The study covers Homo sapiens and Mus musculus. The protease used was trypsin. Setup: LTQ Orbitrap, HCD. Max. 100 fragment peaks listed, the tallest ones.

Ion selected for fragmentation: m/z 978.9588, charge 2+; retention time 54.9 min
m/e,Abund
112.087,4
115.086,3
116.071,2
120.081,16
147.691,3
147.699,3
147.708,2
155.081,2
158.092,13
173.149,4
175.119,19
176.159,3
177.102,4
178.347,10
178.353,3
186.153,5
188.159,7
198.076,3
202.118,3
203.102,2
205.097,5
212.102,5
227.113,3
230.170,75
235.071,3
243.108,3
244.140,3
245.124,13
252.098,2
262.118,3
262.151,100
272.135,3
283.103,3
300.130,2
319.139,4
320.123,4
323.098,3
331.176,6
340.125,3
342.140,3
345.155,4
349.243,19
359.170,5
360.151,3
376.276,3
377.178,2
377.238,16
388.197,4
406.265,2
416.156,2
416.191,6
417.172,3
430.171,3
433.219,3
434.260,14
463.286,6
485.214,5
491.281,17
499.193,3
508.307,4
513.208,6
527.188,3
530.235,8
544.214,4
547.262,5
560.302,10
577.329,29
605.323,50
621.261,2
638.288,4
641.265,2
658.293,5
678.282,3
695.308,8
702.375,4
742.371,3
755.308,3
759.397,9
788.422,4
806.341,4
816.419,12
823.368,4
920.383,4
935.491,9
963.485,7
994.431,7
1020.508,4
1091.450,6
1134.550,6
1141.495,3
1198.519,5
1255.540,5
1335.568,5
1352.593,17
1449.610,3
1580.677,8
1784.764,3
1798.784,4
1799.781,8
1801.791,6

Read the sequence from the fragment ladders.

Precursor (2+) at m/z 978.9588: neutral mass 1955.903 Da.

y fragments, read from the C-terminus, starting with one water and one proton (19.018):
y1 175.119: +156.101 = R
y2 262.151: +87.032 = S
y3 377.178: +115.027 = a gap consistent with D
y 638.288: +261.110 = maybe F + N; order not shown
y 695.308: +57.020 = G
y 823.368: +128.060 = Q
y 994.431: +171.063 = maybe G + N; order not shown
y 1141.495: +147.064 = F
y 1198.519: +57.024 = G
y 1255.540: +57.021 = G
y 1352.593: +97.053 = P
y 1580.677: +228.084 = maybe M + P, or N + N; order not shown
The gap from the last y ion to the whole peptide (MH+) is 376.23, which corresponds to F with the terminal +229.16

b series, N-terminal end first, starting from the mass of a proton (1.007):
b1 377.238: +376.231 = F with the terminal +229.16
b2 434.260: +57.022 = G
b3 491.281: +57.021 = G
b4 605.323: +114.042 = N
b5 702.375: +97.052 = P
b6 759.397: +57.022 = G
b7 816.419: +57.022 = G
b8 963.485: +147.066 = F
b9 1020.508: +57.023 = G
b10 1134.550: +114.042 = N

Combined: [TMT6plex]-FGGNPGGFGNQG<261.110><115.027>SR. These steps give only the mass of each gap.

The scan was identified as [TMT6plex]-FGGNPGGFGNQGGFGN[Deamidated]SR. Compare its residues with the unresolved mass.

Gap 261.110 -> GFG (261.111)
Gap 115.027 -> N[Deamidated] (115.027)
Total: 1955.908 Da calculated, 1955.903 Da from the precursor.

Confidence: very strong
Peaks accounted for:
Imm-R-NH3 112.087
Imm-F 120.081
internal PG 155.081
y1-NH3 158.092
y1 175.119
internal GF-CO 177.102
internal GF 205.097
internal NP 212.102
intact tag 230.170
internal NQ 243.108
y2-H2O 244.140
y2-NH3 245.124
internal GGF 262.118
y2 262.151
internal GNQ 300.130
internal FGN 319.139
internal FGN[Deamidated] 320.123
a1 349.243
y3-H2O 359.170
y3-NH3 360.151
y3 377.178
b1 377.238
a2 406.265
y4-H2O 416.191
y4-NH3 417.172
b2 434.260
a3 463.286
b3 491.281
internal PGGFGN 530.235
a4 577.329
b4 605.323
y6-NH3 621.261
y6 638.288
y7-NH3 678.282
y7 695.308
b5 702.375
b6-NH3 742.371
b6 759.397
a7 788.422
y8-NH3 806.341
b7 816.419
y8 823.368
y9-NH3 920.383
a8 935.491
b8 963.485
y10 994.431
b9 1020.508
b10 1134.550
y11 1141.495
y12 1198.519
y13 1255.540
y14-NH3 1335.568
y14 1352.593
y15-NH3 1449.610
y17 1580.677